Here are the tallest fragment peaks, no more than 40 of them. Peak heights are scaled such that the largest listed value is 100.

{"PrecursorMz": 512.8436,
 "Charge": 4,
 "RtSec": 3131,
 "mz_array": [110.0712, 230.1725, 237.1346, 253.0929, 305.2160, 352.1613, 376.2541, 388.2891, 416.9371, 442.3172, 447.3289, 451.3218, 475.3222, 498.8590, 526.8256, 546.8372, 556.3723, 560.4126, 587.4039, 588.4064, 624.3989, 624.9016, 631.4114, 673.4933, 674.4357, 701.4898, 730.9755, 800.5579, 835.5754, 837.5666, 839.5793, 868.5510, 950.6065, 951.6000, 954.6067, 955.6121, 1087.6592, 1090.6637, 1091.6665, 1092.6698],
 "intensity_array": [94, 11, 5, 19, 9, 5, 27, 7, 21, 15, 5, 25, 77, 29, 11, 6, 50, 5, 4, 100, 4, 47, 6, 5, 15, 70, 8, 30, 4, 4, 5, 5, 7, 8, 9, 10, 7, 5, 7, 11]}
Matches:
1. [+304.2071]-AVILVHDIK[+304.2071]K[+304.2071], probability 99%
Mods: a TMTpro tag on the N-terminus, a TMTpro tag on K9 and a TMTpro tag on K10 | Formula: C77[13C]21H169N17[15N]6O22 | Monoisotopic mass: 2047.3339 Da | Explained intensity: 85% | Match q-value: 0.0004 | From protein: Activating signal cointegrator 1 complex subunit 3 (ASCC3, Q8N3C0) | Neutral mass: 2047.345 Da
Annotation:
Imm-H: 110.07
int VH: 237.13
int HD: 253.09
tag ion: 305.22
int VHD: 352.16
b1: 376.25
y5^3+: 416.94
y2^2+: 442.32
a2: 447.33
y1: 451.32
b2: 475.32
y3^2+: 498.86
b7^2+: 526.83
y4^2+: 556.37
a3: 560.41
b3: 588.41
y5^2+: 624.90
a4: 673.49
y6^2+: 674.44
b4: 701.49
y7^2+: 730.98
b5: 800.56

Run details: organism=Homo sapiens. Sample details: material: cells. Proteolytic enzyme: trypsin. Fragmentation technique: HCD.